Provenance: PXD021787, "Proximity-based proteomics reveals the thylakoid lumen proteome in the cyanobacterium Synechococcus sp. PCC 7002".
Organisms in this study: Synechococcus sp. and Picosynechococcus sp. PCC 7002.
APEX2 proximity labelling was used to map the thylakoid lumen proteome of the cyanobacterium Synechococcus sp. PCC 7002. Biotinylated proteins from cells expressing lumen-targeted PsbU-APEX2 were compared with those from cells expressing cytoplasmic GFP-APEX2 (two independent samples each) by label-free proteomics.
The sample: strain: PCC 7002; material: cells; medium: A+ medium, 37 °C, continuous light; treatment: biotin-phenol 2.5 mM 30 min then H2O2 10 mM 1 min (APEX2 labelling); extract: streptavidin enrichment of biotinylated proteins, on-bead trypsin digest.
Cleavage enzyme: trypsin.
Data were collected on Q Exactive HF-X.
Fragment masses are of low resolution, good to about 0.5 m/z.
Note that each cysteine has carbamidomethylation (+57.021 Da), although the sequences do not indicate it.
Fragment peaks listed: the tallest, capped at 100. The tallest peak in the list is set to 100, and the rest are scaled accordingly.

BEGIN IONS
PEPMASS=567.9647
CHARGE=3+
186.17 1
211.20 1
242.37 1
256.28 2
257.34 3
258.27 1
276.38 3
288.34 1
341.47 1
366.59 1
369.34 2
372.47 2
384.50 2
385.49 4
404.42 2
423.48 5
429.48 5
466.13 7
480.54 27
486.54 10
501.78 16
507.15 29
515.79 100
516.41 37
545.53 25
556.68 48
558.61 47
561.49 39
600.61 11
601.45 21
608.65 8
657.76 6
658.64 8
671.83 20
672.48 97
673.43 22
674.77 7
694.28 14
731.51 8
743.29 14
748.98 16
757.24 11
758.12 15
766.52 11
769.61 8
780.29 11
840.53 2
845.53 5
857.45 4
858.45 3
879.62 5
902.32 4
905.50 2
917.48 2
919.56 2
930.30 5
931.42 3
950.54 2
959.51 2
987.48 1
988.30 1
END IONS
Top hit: AALKEAFNNAADPLEK [near certain]
Mods: none | Monoisotopic mass: 1700.8733 Da | Precursor error: -0.6 ppm | Bonds covered: 10 of 15 | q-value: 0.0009 | Protein: Small ribosomal subunit protein uS14 (rpsN, B1XNV8) | Residues: 25-40 | Measured neutral mass: 1700.872 Da | Order not fixed by the main ion series: A6-F7, D12-L14, E15-K16
Fragment assignments: 515.79 = b10^2; 672.48 = y6; 507.15 = b10-H2O^2; 480.54 = b9^2; 673.43 = y6 isotope; 601.45 = y5; 780.29 = y14^2; 486.54 = y9^2; 731.51 = b7; 769.61 = b15-H2O^2; 429.48 = y8^2; 423.48 = b8^2; 845.53 = b8; 857.45 = y8; 276.38 = y2; 257.34 = b5^2; 384.50 = b4; 256.28 = b3; 959.51 = b9; 840.53 = y8-NH3